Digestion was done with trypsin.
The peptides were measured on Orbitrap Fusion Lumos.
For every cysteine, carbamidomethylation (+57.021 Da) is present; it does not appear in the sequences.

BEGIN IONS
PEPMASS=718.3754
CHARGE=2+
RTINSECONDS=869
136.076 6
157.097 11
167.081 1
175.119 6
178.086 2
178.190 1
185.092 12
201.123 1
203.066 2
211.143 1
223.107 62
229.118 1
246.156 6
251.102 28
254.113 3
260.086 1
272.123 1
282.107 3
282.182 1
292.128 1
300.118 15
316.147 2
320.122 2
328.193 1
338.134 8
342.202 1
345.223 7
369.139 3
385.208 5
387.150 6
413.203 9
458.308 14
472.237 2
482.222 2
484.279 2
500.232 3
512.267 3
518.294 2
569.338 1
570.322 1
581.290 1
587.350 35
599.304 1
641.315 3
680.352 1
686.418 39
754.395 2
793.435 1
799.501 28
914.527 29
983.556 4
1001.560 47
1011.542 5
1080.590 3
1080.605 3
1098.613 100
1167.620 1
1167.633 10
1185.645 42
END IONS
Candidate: SYSPSDLVELVAR
Est. probability: 0.99
Elemental formula: C63H102N16O22 | Error: +0.5 ppm | Intensity explained: 93% | Bonds covered: 11 of 12 | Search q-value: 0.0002 | Measured neutral mass: 1434.736 Da | Order taken from the database: S1-Y2
Peak labels:
175.119	y1
246.156	y2
345.223	y3
458.308	y4
587.350	y5
686.418	y6
799.501	y7
914.527	y8
1001.560	y9
1098.613	y10
1185.645	y11
251.102	b2
338.134	b3
328.193	y3-NH3
569.338	y5-H2O
570.322	y5-NH3
983.556	y9-H2O
1080.605	y10-H2O
1167.633	y11-H2O
320.122	b3-H2O
223.107	a2
157.097	int. SP-CO
167.081	int. SP-H2O
185.092	int. SP
201.123	int. DL-CO
203.066	int. SD
229.118	int. DL
254.113	int. SPS-H2O
272.123	int. SPS
282.107	int. PSD-H2O
300.118	int. PSD
316.147	int. SDL
342.202	int. LVE
387.150	int. SPSD
413.203	int. PSDL
512.267	int. PSDLV
641.315	int. PSDLVE
136.076	immonium Y